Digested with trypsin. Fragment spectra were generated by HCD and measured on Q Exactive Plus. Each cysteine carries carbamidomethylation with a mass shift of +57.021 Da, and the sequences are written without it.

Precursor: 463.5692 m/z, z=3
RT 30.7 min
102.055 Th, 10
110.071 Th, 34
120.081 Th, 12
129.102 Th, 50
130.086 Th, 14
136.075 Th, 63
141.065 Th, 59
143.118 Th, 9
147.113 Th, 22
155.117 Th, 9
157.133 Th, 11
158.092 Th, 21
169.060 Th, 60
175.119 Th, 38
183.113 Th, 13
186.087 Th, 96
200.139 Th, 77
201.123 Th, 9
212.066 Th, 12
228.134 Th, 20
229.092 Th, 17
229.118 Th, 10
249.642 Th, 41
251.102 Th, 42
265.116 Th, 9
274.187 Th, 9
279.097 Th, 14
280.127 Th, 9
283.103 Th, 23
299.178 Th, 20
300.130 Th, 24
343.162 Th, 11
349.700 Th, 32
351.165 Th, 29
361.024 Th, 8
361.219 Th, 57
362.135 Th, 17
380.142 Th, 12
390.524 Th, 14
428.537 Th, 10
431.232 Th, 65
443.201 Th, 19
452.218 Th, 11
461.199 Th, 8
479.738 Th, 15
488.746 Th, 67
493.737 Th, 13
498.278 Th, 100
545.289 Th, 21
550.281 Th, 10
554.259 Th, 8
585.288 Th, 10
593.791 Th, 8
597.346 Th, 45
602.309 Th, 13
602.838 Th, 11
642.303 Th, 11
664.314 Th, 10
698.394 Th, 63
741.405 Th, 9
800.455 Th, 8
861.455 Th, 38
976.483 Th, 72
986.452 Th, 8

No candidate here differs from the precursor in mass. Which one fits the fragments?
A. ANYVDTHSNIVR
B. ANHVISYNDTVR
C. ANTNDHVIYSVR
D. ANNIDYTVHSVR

D, sequence ANNIDYTVHSVR. Matching the b and y ions to the spectrum gives 4 for A, 4 for B, 5 for C and 17 for D.

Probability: 99%
What each peak is: 110.071 = immonium H | 136.075 = immonium Y | 158.092 = a2 | 169.060 = b2-NH3 | 175.119 = y1 | 183.113 = int. TV-H2O | 186.087 = b2 | 200.139 = int. NI-CO | 201.123 = int. TV | 228.134 = int. NI | 229.092 = int. NN | 229.118 = int. ID | 249.642 = y4 2+ | 251.102 = int. DY-CO | 265.116 = int. YT | 274.187 = y2 | 279.097 = int. DY | 283.103 = b3-NH3 | 299.178 = y5 2+ | 300.130 = b3 | 343.162 = int. NID | 349.700 = y6 2+ | 361.219 = y3 | 362.135 = int. DYT-H2O | 380.142 = int. DYT | 431.232 = y7 2+ | 479.738 = y8-H2O 2+ | 488.746 = y8 2+ | 498.278 = y4 | 545.289 = y9 2+ | 593.791 = y10-NH3 2+ | 597.346 = y5 | 602.309 = y10 2+ | 698.394 = y6 | 861.455 = y7 | 976.483 = y8